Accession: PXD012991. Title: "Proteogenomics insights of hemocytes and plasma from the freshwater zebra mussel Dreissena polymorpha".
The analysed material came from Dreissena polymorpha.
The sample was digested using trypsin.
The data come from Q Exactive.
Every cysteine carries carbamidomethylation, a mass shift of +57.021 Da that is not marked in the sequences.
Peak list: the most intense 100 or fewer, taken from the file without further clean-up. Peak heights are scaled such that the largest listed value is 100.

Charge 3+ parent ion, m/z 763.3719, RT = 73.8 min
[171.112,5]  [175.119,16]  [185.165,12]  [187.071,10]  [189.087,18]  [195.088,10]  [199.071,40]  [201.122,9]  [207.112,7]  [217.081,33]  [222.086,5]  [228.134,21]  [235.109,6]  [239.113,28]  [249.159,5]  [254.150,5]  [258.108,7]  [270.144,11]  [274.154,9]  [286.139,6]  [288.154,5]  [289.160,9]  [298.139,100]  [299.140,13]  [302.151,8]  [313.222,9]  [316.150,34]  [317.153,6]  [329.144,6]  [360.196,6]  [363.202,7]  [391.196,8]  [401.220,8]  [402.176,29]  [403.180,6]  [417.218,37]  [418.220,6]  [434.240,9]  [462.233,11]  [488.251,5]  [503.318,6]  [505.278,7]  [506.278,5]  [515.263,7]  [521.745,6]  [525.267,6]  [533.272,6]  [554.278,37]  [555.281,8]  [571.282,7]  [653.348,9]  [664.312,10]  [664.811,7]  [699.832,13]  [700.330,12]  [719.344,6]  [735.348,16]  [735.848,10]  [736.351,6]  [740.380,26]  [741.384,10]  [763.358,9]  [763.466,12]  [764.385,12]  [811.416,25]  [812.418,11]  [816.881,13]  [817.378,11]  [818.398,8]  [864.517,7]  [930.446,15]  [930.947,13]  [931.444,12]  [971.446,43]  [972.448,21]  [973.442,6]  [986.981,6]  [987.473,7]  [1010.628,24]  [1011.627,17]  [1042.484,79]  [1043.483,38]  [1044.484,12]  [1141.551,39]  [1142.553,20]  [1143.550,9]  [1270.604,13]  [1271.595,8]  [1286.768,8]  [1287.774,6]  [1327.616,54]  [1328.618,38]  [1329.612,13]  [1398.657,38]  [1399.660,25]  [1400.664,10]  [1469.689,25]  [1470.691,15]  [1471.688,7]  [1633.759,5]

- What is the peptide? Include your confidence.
  - DTVIGGLYAAGEVACASVHGANR - 0.99

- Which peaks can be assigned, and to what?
  internal-IG = 171.112; y1+ = 175.119; internal-GE = 187.071; a2+ = 189.087; internal-HG = 195.088; b2-H2O+ = 199.071; internal-TV = 201.122; internal-YA-CO = 207.112; b2+ = 217.081; internal-IGG = 228.134; internal-YA = 235.109; internal-AGE = 258.108; internal-GEV = 286.139; a3+ = 288.154; y2+ = 289.160; b3-H2O+ = 298.139; b3-H2O+ isotope = 299.140; b3+ = 316.150; b3+ isotope = 317.153; internal-AAGE = 329.144; y3+ = 360.196; internal-GGLY = 391.196; y4+ = 417.218; y4+ isotope = 418.220; y10++ = 521.745; b6-H2O+ = 525.267; y5+ = 554.278; y5+ isotope = 555.281; y11++ = 571.282; y6+ = 653.348; y13++ = 664.312; y13++ isotope = 664.811; y14++ = 699.832; y14++ isotope = 700.330; y15++ = 735.348; y15++ isotope = 735.848; y15++ 2nd isotope = 736.351; y7+ = 740.380; y7+ isotope = 741.384; y8+ = 811.416; y8+ isotope = 812.418; y16++ = 816.881; y16++ isotope = 817.378; y19++ = 930.446; y19++ isotope = 930.947; y19++ 2nd isotope = 931.444; y9+ = 971.446; y9+ isotope = 972.448; y20++ = 986.981; y10+ = 1042.484; y10+ isotope = 1043.483; y10+ 2nd isotope = 1044.484; y11+ = 1141.551; y11+ isotope = 1142.553; y11+ 2nd isotope = 1143.550; y12+ = 1270.604; y13+ = 1327.616; y13+ isotope = 1328.618; y13+ 2nd isotope = 1329.612; y14+ = 1398.657; y14+ isotope = 1399.660; y14+ 2nd isotope = 1400.664; y15+ = 1469.689; y15+ isotope = 1470.691; y15+ 2nd isotope = 1471.688

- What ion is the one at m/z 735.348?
  The peak at m/z 735.348 is y15++: the last 15 residues (AAGEVACASVHGANR), charge 2+.

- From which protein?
  succinate dehydrogenase (DPMN_021450, A0A9D4NM66), residues 22 to 44.

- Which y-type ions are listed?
  y1, y2, y3, y4, y5, y6, y7, y8, y9, y10, y11, y12, y13, y14, y15, y16, y19 and y20.

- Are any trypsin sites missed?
  No missed sites.